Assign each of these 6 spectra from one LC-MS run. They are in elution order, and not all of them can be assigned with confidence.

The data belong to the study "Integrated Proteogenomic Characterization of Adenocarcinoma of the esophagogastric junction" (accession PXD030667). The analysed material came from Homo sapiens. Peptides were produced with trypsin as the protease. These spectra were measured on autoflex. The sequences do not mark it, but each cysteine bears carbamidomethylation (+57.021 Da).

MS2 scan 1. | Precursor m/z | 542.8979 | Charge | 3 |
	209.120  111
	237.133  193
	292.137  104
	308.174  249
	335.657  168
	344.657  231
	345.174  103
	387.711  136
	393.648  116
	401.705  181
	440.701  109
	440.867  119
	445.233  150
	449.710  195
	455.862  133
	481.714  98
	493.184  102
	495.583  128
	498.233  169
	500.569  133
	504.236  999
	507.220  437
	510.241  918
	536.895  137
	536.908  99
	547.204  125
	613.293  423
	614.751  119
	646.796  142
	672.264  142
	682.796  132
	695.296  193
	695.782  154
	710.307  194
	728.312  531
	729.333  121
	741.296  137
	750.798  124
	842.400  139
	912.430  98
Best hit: HVAHS[+79.9663]SSLDDVDHK [toss-up]; alternatively HVAHSS[+79.9663]SLDDVDHK [long shot]; alternatively HVAHSSS[+79.9663]LDDVDHK [long shot]
The doubt is over which residue is modified.
Protein match: Stromal interaction molecule 1 (STIM1, Q13586)
Organism: Homo sapiens
Observed mass: 1625.672 Da
Labelled peaks for the leading candidate:
	209.120  111 "?"
	237.133  193 "b2"
	292.137  104 "?"
	308.174  249 "b3"
	335.657  168 "?"
	344.657  231 "b7-98(2+)"
	345.174  103 "?"
	387.711  136 "?"
	393.648  116 "b7(2+)"
	401.705  181 "?"
	440.701  109 "?"
	440.867  119 "?"
	445.233  150 "b4"
	449.710  195 "?"
	455.862  133 "?"
	481.714  98 "?"
	493.184  102 "?"
	495.583  128 "?"
	498.233  169 "?"
	500.569  133 "?"
	504.236  999 "?"
	507.220  437 "?"
	510.241  918 "precursor-98(3+)"
	536.895  137 "precursor-18(3+)"
	536.908  99 "?"
	547.204  125 "?"
	613.293  423 "y5"
	614.751  119 "b11(2+)"
	646.796  142 "y12-98(2+)"
	672.264  142 "b12(2+)"
	682.796  132 "?"
	695.296  193 "?"
	695.782  154 "y12(2+)"
	710.307  194 "y6-18"
	728.312  531 "y6"
	729.333  121 "?"
	741.296  137 "?"
	750.798  124 "?"
	842.400  139 "?"
	912.430  98 "?"

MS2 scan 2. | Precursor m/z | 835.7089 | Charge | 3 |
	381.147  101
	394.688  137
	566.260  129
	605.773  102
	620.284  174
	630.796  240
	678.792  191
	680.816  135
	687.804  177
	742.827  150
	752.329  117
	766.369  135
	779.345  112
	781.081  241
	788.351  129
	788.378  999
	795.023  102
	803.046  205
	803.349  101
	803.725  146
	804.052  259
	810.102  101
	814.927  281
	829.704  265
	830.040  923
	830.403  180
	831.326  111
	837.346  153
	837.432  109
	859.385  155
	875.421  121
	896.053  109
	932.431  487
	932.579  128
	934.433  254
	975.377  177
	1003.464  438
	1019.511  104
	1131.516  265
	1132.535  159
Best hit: SHSS[+79.9663]PASLQLGTGAGAAGSPAQQHAH [toss-up]; alternatively S[+79.9663]HSSPASLQLGTGAGAAGSPAQQHAH [long shot]; alternatively SHS[+79.9663]SPASLQLGTGAGAAGSPAQQHAH [long shot]; alternatively SHSSPAS[+79.9663]LQLGTGAGAAGSPAQQHAH [long shot]
The doubt is over which residue is modified.
Protein match: WW domain-containing transcription regulator protein 1 (WWTR1, Q9GZV5)
Organism: Homo sapiens
Observed mass: 2504.105 Da
Labelled peaks for the leading candidate:
	381.147  101 "b4-98"
	394.688  137 "y7(2+)"
	566.260  129 "y12(2+)"
	605.773  102 "?"
	620.284  174 "y5"
	630.796  240 "?"
	678.792  191 "b14-18(2+)"
	680.816  135 "y15(2+)"
	687.804  177 "b14(2+)"
	742.827  150 "b16-18(2+)"
	752.329  117 "?"
	766.369  135 "?"
	779.345  112 "?"
	781.081  241 "?"
	788.351  129 "?"
	788.378  999 "y7"
	795.023  102 "?"
	803.046  205 "precursor-98(3+)"
	803.349  101 "?"
	803.725  146 "?"
	804.052  259 "?"
	810.102  101 "?"
	814.927  281 "?"
	829.704  265 "precursor-18(3+)"
	830.040  923 "precursor-17(3+)"
	830.403  180 "?"
	831.326  111 "?"
	837.346  153 "?"
	837.432  109 "?"
	859.385  155 "b19(2+)"
	875.421  121 "y8"
	896.053  109 "?"
	932.431  487 "y9"
	932.579  128 "?"
	934.433  254 "b21-18(2+)"
	975.377  177 "b9"
	1003.464  438 "y10"
	1019.511  104 "?"
	1131.516  265 "y12"
	1132.535  159 "?"

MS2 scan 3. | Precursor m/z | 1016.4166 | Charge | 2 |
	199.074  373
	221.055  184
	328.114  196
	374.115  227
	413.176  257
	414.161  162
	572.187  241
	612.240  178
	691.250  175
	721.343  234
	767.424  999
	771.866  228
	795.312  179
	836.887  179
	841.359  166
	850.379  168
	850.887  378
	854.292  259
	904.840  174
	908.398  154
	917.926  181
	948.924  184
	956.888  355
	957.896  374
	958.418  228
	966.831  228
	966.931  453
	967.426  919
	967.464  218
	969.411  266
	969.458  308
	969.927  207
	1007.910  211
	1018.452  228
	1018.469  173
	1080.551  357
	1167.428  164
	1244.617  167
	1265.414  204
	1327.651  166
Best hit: LLKPGEEPSEYT[+79.9663]DEEDT [likely]
Observed mass: 2030.819 Da
Labelled peaks:
	199.074  373 "?"
	221.055  184 "?"
	328.114  196 "?"
	374.115  227 "?"
	413.176  257 "?"
	414.161  162 "?"
	572.187  241 "?"
	612.240  178 "?"
	691.250  175 "y6-98"
	721.343  234 "b13-98(2+)"
	767.424  999 "b7"
	771.866  228 "?"
	795.312  179 "?"
	836.887  179 "?"
	841.359  166 "?"
	850.379  168 "b15-98(2+)"
	850.887  378 "?"
	854.292  259 "y7-98"
	904.840  174 "?"
	908.398  154 "?"
	917.926  181 "?"
	948.924  184 "?"
	956.888  355 "b16(2+)"
	957.896  374 "?"
	958.418  228 "?"
	966.831  228 "?"
	966.931  453 "?"
	967.426  919 "precursor-98(2+)"
	967.464  218 "?"
	969.411  266 "?"
	969.458  308 "?"
	969.927  207 "?"
	1007.910  211 "precursor-17(2+)"
	1018.452  228 "?"
	1018.469  173 "?"
	1080.551  357 "b10"
	1167.428  164 "y10-98"
	1244.617  167 "?"
	1265.414  204 "y10"
	1327.651  166 "?"

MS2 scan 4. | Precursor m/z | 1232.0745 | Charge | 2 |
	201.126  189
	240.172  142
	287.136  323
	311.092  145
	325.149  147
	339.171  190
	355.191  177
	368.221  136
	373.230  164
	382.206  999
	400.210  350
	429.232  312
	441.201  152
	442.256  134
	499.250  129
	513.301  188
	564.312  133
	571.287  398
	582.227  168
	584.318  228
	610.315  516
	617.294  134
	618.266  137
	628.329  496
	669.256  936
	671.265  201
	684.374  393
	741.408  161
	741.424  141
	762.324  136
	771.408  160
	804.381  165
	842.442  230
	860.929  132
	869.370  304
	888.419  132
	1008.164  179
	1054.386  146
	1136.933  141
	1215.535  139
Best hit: AQSLIDLGSSSSTSSTASLSGNS[+79.9663]PK selected as M+1 [very likely]
Protein match: Intersectin-2 (ITSN2, Q9NZM3)
Organism: Homo sapiens
Observed mass: 2462.134 Da (M+1 peak)
Labelled peaks:
	201.126  189 "?"
	240.172  142 "?"
	287.136  323 "b3"
	311.092  145 "?"
	325.149  147 "?"
	339.171  190 "?"
	355.191  177 "?"
	368.221  136 "?"
	373.230  164 "?"
	382.206  999 "b4-18"
	400.210  350 "?"
	429.232  312 "internal-SLID"
	441.201  152 "?"
	442.256  134 "?"
	499.250  129 "?"
	513.301  188 "b5"
	564.312  133 "?"
	571.287  398 "y6-98"
	582.227  168 "y5"
	584.318  228 "?"
	610.315  516 "b6-18"
	617.294  134 "?"
	618.266  137 "?"
	628.329  496 "b6"
	669.256  936 "y6"
	671.265  201 "?"
	684.374  393 "y7-98"
	741.408  161 "b7"
	741.424  141 "?"
	762.324  136 "?"
	771.408  160 "y8-98"
	804.381  165 "?"
	842.442  230 "y9-98"
	860.929  132 "?"
	869.370  304 "y8"
	888.419  132 "?"
	1008.164  179 "?"
	1054.386  146 "?"
	1136.933  141 "?"
	1215.535  139 "y12"

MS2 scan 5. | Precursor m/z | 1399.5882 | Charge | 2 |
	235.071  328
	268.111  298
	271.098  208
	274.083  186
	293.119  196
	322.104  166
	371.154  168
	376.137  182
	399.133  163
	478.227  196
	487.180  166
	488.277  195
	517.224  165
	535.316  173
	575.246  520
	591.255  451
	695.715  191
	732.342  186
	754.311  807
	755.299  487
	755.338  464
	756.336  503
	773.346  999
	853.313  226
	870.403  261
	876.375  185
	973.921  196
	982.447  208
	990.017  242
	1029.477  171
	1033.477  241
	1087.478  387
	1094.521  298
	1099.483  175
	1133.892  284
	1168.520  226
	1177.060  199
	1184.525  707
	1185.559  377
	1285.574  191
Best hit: M[+15.9949]SSAIS[+79.9663]PTPEISSETPGYIYSSNFH [likely]
Observed mass: 2797.162 Da
Labelled peaks:
	235.071  328 "b2"
	268.111  298 "?"
	271.098  208 "?"
	274.083  186 "?"
	293.119  196 "?"
	322.104  166 "b3"
	371.154  168 "?"
	376.137  182 "?"
	399.133  163 "?"
	478.227  196 "?"
	487.180  166 "?"
	488.277  195 "?"
	517.224  165 "?"
	535.316  173 "?"
	575.246  520 "b6-98"
	591.255  451 "y5"
	695.715  191 "?"
	732.342  186 "?"
	754.311  807 "y6"
	755.299  487 "?"
	755.338  464 "?"
	756.336  503 "?"
	773.346  999 "b8-98"
	853.313  226 "b8-18"
	870.403  261 "b9-98"
	876.375  185 "?"
	973.921  196 "?"
	982.447  208 "?"
	990.017  242 "?"
	1029.477  171 "?"
	1033.477  241 "?"
	1087.478  387 "y9"
	1094.521  298 "?"
	1099.483  175 "?"
	1133.892  284 "?"
	1168.520  226 "?"
	1177.060  199 "?"
	1184.525  707 "y10"
	1185.559  377 "?"
	1285.574  191 "y11"

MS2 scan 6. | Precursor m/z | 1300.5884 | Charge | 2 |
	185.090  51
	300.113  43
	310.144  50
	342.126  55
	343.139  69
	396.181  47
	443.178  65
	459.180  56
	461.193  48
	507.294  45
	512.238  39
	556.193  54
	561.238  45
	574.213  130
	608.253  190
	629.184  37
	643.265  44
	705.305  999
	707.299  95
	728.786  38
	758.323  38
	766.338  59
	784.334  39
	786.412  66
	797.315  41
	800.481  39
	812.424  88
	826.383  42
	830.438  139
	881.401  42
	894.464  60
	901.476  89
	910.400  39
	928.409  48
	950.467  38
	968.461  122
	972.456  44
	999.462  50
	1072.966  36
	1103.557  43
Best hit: AGSNEDPILAPSGT[+79.9663]PPPTIPPDETF [likely]
Observed mass: 2599.162 Da
Labelled peaks:
	185.090  51 "internal-PS"
	300.113  43 "?"
	310.144  50 "?"
	342.126  55 "internal-EDP"
	343.139  69 "?"
	396.181  47 "?"
	443.178  65 "internal-PDET"
	459.180  56 "b5"
	461.193  48 "?"
	507.294  45 "?"
	512.238  39 "?"
	556.193  54 "b6-18"
	561.238  45 "?"
	574.213  130 "b6"
	608.253  190 "y5"
	629.184  37 "?"
	643.265  44 "?"
	705.305  999 "y6"
	707.299  95 "?"
	728.786  38 "?"
	758.323  38 "?"
	766.338  59 "b8-18"
	784.334  39 "?"
	786.412  66 "?"
	797.315  41 "?"
	800.481  39 "?"
	812.424  88 "?"
	826.383  42 "?"
	830.438  139 "?"
	881.401  42 "?"
	894.464  60 "?"
	901.476  89 "?"
	910.400  39 "?"
	928.409  48 "?"
	950.467  38 "?"
	968.461  122 "b10"
	972.456  44 "?"
	999.462  50 "?"
	1072.966  36 "?"
	1103.557  43 "?"